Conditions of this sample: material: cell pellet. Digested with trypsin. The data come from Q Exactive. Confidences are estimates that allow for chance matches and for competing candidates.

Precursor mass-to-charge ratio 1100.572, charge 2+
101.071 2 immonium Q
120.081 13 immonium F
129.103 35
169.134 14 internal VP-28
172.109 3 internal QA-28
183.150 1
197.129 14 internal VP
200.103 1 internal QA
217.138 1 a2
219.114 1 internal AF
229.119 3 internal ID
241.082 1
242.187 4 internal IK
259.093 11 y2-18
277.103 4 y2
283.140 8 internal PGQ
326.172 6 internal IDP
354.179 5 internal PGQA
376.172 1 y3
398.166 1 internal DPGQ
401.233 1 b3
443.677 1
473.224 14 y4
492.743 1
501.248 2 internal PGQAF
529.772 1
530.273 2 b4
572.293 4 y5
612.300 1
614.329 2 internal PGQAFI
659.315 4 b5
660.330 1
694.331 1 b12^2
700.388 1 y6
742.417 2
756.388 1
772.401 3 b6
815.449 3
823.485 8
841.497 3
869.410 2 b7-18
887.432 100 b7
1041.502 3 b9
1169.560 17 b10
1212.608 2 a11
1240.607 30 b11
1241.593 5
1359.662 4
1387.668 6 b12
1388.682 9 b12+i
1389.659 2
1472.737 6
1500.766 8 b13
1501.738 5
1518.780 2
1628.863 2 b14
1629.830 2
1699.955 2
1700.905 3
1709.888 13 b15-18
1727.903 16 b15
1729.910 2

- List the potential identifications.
  MIREEIDPGQAFIKVPVEE
Estimated confidence: very high

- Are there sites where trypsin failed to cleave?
  The chain stayed uncut after R3 and K14, which makes 2.